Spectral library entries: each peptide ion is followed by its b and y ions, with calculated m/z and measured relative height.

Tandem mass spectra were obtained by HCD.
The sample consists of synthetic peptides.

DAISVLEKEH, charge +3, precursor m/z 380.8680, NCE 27
m=156.077 i=56 (y(1)); m=187.071 i=35 (b(2)); m=285.119 i=11 (y(2)); m=300.155 i=3 (b(3)); m=328.174 i=43 (y(5)(2+)); m=377.708 i=38 (y(6)(2+)); m=387.187 i=4 (b(4)); m=413.214 i=24 (y(3)); m=421.224 i=81 (y(7)(2+)); m=477.766 i=52 (y(8)(2+));
m=542.257 i=39 (y(4)); m=599.340 i=4 (b(6)); m=655.341 i=100 (y(5)); m=754.409 i=28 (y(6)); m=841.441 i=43 (y(7))

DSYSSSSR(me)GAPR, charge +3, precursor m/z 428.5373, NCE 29
m=175.119 i=2 (y(1)); m=203.066 i=5 (b(2)); m=272.172 i=1 (y(2)); m=329.193 i=2 (y(6)(2+)); m=372.709 i=5 (y(7)(2+)); m=400.230 i=3 (y(4)); m=416.225 i=22 (y(8)(2+)); m=459.741 i=100 (y(9)(2+)); m=541.273 i=67 (y(10)(2+)); m=584.789 i=6 (y(11)(2+))

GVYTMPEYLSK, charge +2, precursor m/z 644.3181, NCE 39
m=147.113 i=46 (y(1)); m=157.097 i=18 (b(2)); m=234.145 i=39 (y(2)); m=320.160 i=11 (b(3)); m=347.229 i=25 (y(3)); m=368.697 i=6 (y(6)(2+)); m=421.208 i=8 (b(4)); m=510.292 i=37 (y(4)); m=639.335 i=10 (y(5)); m=736.388 i=100 (y(6));
m=867.428 i=21 (y(7)); m=968.476 i=14 (y(8)); m=1131.539 i=5 (y(9))

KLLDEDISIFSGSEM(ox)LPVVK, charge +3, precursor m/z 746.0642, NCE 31
m=147.113 i=35 (y(1)); m=173.128 i=6 (y(3)(2+)); m=246.181 i=25 (y(2)); m=345.250 i=5 (y(3)); m=355.270 i=5 (b(3)); m=416.236 i=4 (y(7)(2+)); m=442.302 i=100 (y(4)); m=457.745 i=10 (b(8)(2+)); m=459.752 i=4 (y(8)(2+)); m=470.297 i=7 (b(4));
m=531.779 i=7 (y(10)(2+)); m=555.386 i=19 (y(5)); m=599.340 i=6 (b(5)); m=605.313 i=5 (y(11)(2+)); m=702.422 i=23 (y(6)); m=714.367 i=24 (b(6)); m=827.451 i=25 (b(7)); m=831.464 i=15 (y(7)); m=914.483 i=71 (b(8)); m=918.496 i=18 (y(8));
m=975.518 i=47 (y(9)); m=1027.567 i=66 (b(9)); m=1045.540 i=6 (b(19)(2+)); m=1062.550 i=49 (y(10)); m=1174.635 i=13 (b(10)); m=1209.618 i=22 (y(11)); m=1794.883 i=3 (b(16))

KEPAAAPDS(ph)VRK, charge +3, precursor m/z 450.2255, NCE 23
m=147.113 i=3 (y(1)); m=249.140 i=3 (b(5)(2+)); m=258.145 i=7 (b(2)); m=284.658 i=8 (b(6)(2+)); m=303.214 i=2 (y(2)); m=333.184 i=3 (b(7)(2+)); m=391.184 i=66 (y(6)(2+)); m=402.282 i=2 (y(3)); m=426.235 i=5 (b(4)); m=426.702 i=9 (y(7)(2+));
m=462.221 i=2 (y(8)(2+)); m=497.272 i=100 (b(5)); m=546.266 i=68 (y(10)(2+)); m=568.309 i=52 (b(6)); m=601.782 i=13 (b(11)(2+)); m=610.787 i=5 (y(11)(2+)); m=781.360 i=26 (y(6)); m=852.398 i=2 (y(7)); m=923.435 i=2 (y(8))

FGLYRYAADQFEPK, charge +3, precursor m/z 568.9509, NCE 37
m=147.113 i=19 (y(1)); m=205.097 i=15 (b(2)); m=244.166 i=100 (y(2)); m=318.181 i=2 (b(3)); m=373.208 i=2 (y(3)); m=520.277 i=5 (y(4)); m=637.346 i=4 (b(5)); m=648.335 i=4 (y(5)); m=694.336 i=5 (y(11)(2+)); m=750.878 i=4 (y(12)(2+));
m=763.362 i=4 (y(6)); m=779.388 i=10 (y(13)(2+)); m=800.409 i=1 (b(6)); m=834.399 i=3 (y(7)); m=871.446 i=3 (b(7)); m=905.436 i=1 (y(8)); m=942.483 i=1 (b(8)); m=1057.510 i=4 (b(9)); m=1068.500 i=1 (y(9)); m=1185.569 i=5 (b(10))

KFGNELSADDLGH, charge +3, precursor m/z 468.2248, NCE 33
m=156.077 i=100 (y(1)); m=213.098 i=90 (y(2)); m=276.171 i=6 (b(2)); m=288.642 i=3 (b(5)(2+)); m=326.182 i=32 (y(3)); m=333.192 i=3 (b(3)); m=388.701 i=4 (b(7)(2+)); m=414.198 i=3 (y(8)(2+)); m=441.209 i=25 (y(4)); m=447.235 i=13 (b(4));
m=556.236 i=47 (y(5)); m=576.278 i=88 (b(5)); m=627.273 i=27 (y(6)); m=689.362 i=11 (b(6)); m=714.305 i=49 (y(7)); m=776.394 i=4 (b(7)); m=827.389 i=1 (y(8))

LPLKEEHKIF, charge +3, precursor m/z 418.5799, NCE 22
m=166.086 i=4 (y(1)); m=211.144 i=3 (b(2)); m=279.170 i=1 (y(2)); m=337.187 i=2 (y(5)(2+)); m=465.756 i=2 (y(7)(2+)); m=488.285 i=13 (b(8)(2+)); m=522.298 i=18 (y(8)(2+)); m=544.324 i=2 (y(4)); m=544.827 i=5 (b(9)(2+)); m=570.824 i=100 (y(9)(2+))

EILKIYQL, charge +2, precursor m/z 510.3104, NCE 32
m=132.102 i=100 (y(1)); m=243.134 i=91 (b(2)); m=260.160 i=22 (y(2)); m=356.218 i=5 (b(3)); m=380.734 i=9 (b(6)(2+)); m=423.224 i=16 (y(3)); m=484.313 i=7 (b(4)); m=536.308 i=5 (y(4)); m=597.397 i=17 (b(5)); m=664.403 i=38 (y(5));
m=760.460 i=66 (b(6)); m=777.487 i=76 (y(6)); m=888.519 i=10 (b(7))

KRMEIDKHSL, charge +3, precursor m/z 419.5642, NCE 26
m=110.071 i=40 (imm H); m=132.102 i=43 (y(1)); m=219.134 i=100 (y(2)); m=242.648 i=16 (y(4)(2+)); m=273.147 i=18 (b(4)(2+)); m=300.161 i=15 (y(5)(2+)); m=329.689 i=24 (b(5)(2+)); m=356.193 i=43 (y(3)); m=356.703 i=33 (y(6)(2+)); m=387.202 i=34 (b(6)(2+));
m=451.250 i=24 (b(7)(2+)); m=484.288 i=30 (y(4)); m=486.745 i=7 (y(8)(2+)); m=519.779 i=46 (b(8)(2+)); m=545.286 i=46 (b(4)); m=563.295 i=88 (b(9)(2+)); m=564.795 i=42 (y(9)(2+)); m=599.315 i=98 (y(5)); m=658.370 i=9 (b(5)); m=712.399 i=15 (y(6));
m=773.397 i=52 (b(6)); m=901.492 i=43 (b(7))